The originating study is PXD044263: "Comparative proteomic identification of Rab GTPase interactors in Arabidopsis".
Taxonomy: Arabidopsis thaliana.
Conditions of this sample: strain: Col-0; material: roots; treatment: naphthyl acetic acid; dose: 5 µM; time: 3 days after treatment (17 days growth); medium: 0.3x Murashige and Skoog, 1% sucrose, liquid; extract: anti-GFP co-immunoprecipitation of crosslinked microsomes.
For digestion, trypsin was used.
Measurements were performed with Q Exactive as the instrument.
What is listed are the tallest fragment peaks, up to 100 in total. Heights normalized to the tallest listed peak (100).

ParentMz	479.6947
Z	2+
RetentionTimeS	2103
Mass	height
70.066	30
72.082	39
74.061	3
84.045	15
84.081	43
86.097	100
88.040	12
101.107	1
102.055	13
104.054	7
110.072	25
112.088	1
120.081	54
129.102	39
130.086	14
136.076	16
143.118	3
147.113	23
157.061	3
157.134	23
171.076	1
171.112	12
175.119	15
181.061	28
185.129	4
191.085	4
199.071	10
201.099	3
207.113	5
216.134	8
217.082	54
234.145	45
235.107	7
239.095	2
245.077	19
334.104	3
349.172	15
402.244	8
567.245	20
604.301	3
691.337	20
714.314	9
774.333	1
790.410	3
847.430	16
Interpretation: DEFSMDSK
ID confidence: 0.99
Next best: none
Chemical formula: C39H59N9O17S
Precursor error: -0.1 ppm
Share of listed intensity explained: 51%
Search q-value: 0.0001
Residues the ladder does not order: D1-E2, S4-M5
Fragment ions: 147.113 y1, 234.145 y2, 349.172 y3, 567.245 y5, 714.314 y6, 245.077 b2, 129.102 y1-H2O, 130.086 y1-NH3, 216.134 y2-H2O, 88.040 a1, 217.082 a2, 334.104 internal SMD, 84.045 imm. E-H2O, 84.081 imm. K-NH3, 101.107 imm. K, 102.055 imm. E, 104.054 imm. M, 120.081 imm. F